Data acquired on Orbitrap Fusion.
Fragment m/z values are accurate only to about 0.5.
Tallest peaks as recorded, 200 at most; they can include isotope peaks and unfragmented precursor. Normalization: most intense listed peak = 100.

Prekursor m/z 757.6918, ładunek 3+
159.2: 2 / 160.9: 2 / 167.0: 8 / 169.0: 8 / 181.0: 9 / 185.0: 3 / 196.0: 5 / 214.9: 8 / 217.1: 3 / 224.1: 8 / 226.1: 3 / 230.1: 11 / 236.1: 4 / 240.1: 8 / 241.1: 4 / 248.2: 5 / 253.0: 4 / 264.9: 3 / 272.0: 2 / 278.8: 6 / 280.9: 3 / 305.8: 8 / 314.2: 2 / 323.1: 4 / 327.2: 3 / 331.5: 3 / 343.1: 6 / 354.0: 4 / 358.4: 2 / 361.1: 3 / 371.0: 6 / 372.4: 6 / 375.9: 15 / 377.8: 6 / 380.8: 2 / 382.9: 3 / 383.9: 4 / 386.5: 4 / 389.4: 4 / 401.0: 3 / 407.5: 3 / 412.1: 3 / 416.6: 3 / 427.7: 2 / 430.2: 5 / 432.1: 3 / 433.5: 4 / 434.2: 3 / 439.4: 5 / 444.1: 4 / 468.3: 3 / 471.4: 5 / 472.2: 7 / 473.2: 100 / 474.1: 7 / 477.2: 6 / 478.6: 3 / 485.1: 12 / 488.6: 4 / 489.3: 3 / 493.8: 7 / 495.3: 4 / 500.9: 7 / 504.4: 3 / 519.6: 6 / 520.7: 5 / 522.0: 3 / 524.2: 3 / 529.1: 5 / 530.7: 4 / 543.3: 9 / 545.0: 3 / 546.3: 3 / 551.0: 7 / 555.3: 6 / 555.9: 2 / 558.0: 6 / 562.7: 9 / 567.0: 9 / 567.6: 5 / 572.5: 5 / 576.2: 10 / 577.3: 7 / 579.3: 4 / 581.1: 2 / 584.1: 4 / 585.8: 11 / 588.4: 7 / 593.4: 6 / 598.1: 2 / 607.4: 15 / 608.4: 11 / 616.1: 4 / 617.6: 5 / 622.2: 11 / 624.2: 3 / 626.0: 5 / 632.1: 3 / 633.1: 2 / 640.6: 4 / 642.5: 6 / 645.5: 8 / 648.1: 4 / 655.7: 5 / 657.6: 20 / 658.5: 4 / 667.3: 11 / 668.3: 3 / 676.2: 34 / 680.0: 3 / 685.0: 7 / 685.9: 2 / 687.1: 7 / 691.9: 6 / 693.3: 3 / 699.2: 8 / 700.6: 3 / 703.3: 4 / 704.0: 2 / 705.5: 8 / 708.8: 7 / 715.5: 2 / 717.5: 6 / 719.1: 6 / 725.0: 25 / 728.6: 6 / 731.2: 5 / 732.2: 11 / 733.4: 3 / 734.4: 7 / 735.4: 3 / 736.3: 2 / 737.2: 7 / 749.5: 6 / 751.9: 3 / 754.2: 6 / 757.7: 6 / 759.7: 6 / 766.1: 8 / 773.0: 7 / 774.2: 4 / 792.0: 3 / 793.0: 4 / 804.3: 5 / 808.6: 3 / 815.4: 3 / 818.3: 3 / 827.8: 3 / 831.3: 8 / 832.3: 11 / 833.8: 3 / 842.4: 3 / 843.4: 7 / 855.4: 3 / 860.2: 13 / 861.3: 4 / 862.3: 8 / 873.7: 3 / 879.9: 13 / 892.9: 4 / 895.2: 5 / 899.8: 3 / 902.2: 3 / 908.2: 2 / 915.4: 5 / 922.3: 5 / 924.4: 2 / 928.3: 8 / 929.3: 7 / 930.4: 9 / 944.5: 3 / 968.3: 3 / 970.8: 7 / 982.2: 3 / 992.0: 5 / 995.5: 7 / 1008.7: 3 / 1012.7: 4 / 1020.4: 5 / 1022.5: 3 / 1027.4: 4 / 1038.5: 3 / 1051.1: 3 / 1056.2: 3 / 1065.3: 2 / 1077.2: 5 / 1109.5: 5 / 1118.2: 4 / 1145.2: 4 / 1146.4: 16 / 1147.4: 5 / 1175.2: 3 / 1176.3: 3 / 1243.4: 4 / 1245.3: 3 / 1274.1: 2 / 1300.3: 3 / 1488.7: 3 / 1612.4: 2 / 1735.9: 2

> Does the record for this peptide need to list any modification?
Yes, the peptide is modified: a TMT 6/10/11-plex tag on the N-terminus, carbamidomethylation on C7, phosphorylation on S9 and a TMT 6/10/11-plex tag on K17.

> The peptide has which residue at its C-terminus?
That is lysine (K).

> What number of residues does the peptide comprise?
17 residues in total.

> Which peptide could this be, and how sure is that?
[+229.1629]-TESEPSC[+57.0215]GS[+79.9663]PVVSGDPK[+229.1629]
How sure: 98%

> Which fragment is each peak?
375.9: y1; 473.2: y2; 732.2: y5; 831.3: y6; 930.4: y7; 1027.4: y8; 676.2: b4; 860.2: b6; 1146.4: b9-H3PO4; 1243.4: b10-H3PO4; 622.2: b10-H3PO4(2+); 432.1: a2; 832.3: a6; 725.0: precursor-H3PO4(3+); 474.1: y2 13C; 733.4: y5 13C; 861.3: b6 13C; 1147.4: b9-H3PO4 13C

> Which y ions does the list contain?
y1, y2, y5, y6, y7 and y8.

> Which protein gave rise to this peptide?
Forkhead box protein N3 (FOXN3, O00409), residues 316 to 332.

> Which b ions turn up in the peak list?
b4 and b6.

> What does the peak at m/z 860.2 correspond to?
The peak at m/z 860.2 is the ion b6, which here means the first 6 residues (TESEPS), charge 1+.